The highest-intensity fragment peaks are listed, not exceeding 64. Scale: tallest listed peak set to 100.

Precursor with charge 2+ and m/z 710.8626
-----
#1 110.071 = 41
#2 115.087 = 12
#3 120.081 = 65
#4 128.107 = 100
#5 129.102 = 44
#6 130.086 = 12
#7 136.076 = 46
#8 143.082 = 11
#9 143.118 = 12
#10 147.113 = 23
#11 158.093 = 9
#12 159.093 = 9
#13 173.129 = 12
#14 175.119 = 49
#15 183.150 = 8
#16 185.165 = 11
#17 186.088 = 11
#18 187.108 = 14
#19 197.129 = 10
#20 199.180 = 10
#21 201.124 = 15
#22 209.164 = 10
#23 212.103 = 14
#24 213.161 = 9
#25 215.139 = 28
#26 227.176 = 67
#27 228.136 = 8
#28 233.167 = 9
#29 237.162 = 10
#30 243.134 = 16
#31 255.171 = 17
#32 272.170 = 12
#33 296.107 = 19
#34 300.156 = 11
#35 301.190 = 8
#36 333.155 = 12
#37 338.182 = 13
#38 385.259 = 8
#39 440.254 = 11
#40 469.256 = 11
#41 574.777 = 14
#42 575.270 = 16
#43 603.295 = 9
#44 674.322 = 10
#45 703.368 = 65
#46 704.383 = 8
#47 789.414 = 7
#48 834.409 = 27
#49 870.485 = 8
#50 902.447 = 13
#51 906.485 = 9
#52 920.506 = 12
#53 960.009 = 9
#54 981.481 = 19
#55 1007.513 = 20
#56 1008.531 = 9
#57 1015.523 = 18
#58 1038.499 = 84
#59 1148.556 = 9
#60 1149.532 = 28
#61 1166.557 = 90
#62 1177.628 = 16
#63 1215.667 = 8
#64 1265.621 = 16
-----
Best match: [Acetyl]-LVQGFMPHFFR, leaning
Fragment matches: 128.107 (a1); 1166.557 (y9); 1038.499 (y8); 227.176 (a2); 120.081 (Imm-F); 703.368 (y5); 175.119 (y1); 110.071 (Imm-H); 1149.532 (y9-NH3); 834.409 (y6); 981.481 (y7); 255.171 (b2); 575.270 (y9-NH3^2); 1265.621 (y10); 333.155 (int(QGF)); 186.088 (int(QG)); 440.254 (b4); 469.256 (y3); 237.162 (b2-H2O); 158.093 (y1-NH3); 228.136 (int(VQ))

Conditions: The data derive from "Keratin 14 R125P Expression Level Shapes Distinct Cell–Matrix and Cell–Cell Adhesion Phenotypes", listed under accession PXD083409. Sample source (organism): Homo sapiens. Sample details: material: integrin adhesion complexes from keratinocytes; time: 72 h culture; extract: DTBP-crosslinked integrin adhesion complex isolation, in-gel trypsin digestion. Proteins were cut into peptides with trypsin. The experiment used Q Exactive HF as its mass spectrometer.